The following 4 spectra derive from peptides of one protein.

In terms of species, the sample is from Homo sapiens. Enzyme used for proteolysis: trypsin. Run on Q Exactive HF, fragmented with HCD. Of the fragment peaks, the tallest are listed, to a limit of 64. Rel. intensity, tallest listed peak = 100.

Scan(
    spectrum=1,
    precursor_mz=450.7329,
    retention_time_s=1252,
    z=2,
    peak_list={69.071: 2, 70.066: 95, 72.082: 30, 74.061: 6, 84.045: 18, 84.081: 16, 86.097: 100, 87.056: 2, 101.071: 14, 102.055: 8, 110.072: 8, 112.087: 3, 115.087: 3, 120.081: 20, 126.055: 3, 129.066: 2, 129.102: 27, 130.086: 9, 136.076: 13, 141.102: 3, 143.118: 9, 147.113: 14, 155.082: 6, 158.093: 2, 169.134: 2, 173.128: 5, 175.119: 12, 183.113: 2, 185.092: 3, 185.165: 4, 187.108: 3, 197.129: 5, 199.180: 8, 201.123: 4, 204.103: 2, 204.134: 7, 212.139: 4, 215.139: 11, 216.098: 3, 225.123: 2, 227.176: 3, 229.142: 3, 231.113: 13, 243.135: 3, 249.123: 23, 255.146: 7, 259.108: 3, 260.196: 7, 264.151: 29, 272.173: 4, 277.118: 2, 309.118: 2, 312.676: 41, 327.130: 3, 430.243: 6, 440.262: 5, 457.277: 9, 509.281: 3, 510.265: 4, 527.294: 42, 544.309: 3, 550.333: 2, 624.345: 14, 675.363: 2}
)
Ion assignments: y1 +R 175.119, y2 +P 272.173, y4 +GT 430.243, y5 +P 527.294, y5++ 264.151, y6 +P 624.345, y6++ 312.676, b2 +EF 277.118, y1-NH3 158.093, y2-NH3 255.146, y5-H2O 509.281, y5-NH3 510.265, b2-H2O 259.108, a1 102.055, a2 249.123, int(PG) 155.082, Imm-P 70.066, Imm-T 74.061, Imm-E-H2O 84.045, Imm-R-NH3 112.087, Imm-F 120.081
Possible sequences:
* EFPPGTPR (near certain)

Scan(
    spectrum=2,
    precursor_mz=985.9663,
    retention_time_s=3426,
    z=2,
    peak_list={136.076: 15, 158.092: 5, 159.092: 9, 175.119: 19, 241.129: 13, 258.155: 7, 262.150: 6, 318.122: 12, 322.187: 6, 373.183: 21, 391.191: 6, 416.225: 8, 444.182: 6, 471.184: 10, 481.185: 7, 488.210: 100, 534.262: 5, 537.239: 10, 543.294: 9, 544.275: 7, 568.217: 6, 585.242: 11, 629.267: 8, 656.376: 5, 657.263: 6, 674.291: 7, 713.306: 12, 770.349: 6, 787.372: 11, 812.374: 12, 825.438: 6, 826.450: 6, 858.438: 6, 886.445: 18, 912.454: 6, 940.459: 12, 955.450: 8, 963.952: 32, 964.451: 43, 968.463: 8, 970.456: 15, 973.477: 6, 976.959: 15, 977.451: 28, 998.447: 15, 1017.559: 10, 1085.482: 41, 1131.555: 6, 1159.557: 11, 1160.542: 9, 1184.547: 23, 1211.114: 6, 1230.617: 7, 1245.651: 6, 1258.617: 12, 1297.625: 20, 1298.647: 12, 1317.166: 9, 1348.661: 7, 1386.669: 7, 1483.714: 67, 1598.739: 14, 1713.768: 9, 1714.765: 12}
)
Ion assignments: y1 +R 175.119, y4 +SYC[Carbamidomethyl] 585.242, y5 +Q 713.306, y6 +V 812.374, y7 +W 998.447, y8 +S 1085.482, y9 +V 1184.547, y10 +L 1297.625, y11 +W 1483.714, y12 +D 1598.739, y13 +D 1713.768, b2 +TR 258.155, b3 +D 373.183, b4 +D 488.210, b5 +W 674.291, b6 +L 787.372, b7 +V 886.445, b8 +S 973.477, b9 +W 1159.557, b10 +V 1258.617, b11 +Q 1386.669, y1-NH3 158.092, y2-NH3 318.122, y3-NH3 481.185, y4-NH3 568.217, b2-NH3 241.129, b4-NH3 471.184, b5-NH3 657.263, b6-NH3 770.349, b8-H2O 955.450, a9 1131.555, parent-H2O++ 976.959, parent-NH3++ 977.451, Imm-Y 136.076, Imm-W 159.092, y13 isotope 1714.765
Possible sequences:
* TRDDWLVSWVQSYC[Carbamidomethyl]R (near certain)

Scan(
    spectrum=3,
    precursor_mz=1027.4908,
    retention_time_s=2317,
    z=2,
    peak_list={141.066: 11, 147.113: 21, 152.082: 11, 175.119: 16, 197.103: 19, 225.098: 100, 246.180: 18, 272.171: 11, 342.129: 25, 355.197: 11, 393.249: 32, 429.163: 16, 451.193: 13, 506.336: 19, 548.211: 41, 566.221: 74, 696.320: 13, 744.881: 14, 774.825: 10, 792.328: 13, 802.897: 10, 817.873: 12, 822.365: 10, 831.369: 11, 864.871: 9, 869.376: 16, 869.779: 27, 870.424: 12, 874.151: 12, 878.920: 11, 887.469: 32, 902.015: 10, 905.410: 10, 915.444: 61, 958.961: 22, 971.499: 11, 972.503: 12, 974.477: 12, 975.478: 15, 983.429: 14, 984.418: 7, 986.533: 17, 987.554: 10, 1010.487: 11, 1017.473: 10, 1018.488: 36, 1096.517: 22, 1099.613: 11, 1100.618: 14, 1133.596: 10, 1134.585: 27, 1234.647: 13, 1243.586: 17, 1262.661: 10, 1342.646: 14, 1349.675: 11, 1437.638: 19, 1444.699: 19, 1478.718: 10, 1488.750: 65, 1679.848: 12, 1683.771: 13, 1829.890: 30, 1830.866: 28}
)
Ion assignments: y1 +K 147.113, y2 +V 246.180, y3 +F 393.249, y4 +L 506.336, y8 971.499, y10 +KY 1262.661, y12 +PE 1488.750, y12++ 744.881, y15 +PED 1829.890, y15++ 915.444, y16++ +S 958.961, b2 +HS 225.098, b4 +PE 451.193, b5 +D 566.221, b13++ 774.825, b14++ +L 831.369, b5-H2O 548.211, b14-H2O++ 822.365, a2 197.103, parent-H2O++ 1018.488, int(PED) 342.129, int(PEK) 355.197, int(SPED) 429.163, int(PEDPEK) 696.320, y8 isotope 972.503
Possible sequences:
* HSPEDPEKYSC[Carbamidomethyl]FALFVK (near certain)

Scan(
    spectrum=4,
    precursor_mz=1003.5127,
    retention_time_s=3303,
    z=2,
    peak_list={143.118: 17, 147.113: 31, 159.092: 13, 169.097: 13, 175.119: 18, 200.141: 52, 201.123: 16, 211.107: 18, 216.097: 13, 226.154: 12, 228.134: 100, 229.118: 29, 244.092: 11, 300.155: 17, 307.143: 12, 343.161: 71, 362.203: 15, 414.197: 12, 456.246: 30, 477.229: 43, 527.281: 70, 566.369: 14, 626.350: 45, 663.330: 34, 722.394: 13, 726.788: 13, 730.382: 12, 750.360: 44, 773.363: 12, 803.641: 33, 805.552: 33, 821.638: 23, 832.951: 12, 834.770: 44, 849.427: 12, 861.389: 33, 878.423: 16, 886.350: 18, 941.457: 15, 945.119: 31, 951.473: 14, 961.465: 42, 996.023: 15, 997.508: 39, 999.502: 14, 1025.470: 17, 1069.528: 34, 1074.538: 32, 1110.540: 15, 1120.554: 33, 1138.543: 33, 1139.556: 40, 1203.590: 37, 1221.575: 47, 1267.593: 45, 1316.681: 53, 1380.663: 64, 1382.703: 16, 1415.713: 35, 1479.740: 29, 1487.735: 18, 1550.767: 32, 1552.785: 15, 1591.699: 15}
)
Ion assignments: y1 +K 147.113, y3 +NT 362.203, y4 +D 477.229, y6 +SV 663.330, y7 +S 750.360, y8 +Q 878.423, y9 +M[Oxidation] 1025.470, y10 +L 1138.543, y11 +E 1267.593, y12 +L 1380.663, y13 +V 1479.740, y14 +A 1550.767, b2 +NL 228.134, b3 +D 343.161, b4 +L 456.246, b5 +A 527.281, b6 +V 626.350, y8-NH3 861.389, y10-CH4SO 1074.538, y11-CH4SO 1203.590, b2-NH3 211.107, a2 200.141, int(LD-CO) 201.123, int(QS) 216.097, int(LD) 229.118, int(DLA) 300.155, y10 isotope 1139.556
Possible sequences:
* NLDLAVLELM[Oxidation]QSSVDNTK (near certain)

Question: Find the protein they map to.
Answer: DNA-dependent protein kinase catalytic subunit (PRKDC, P78527).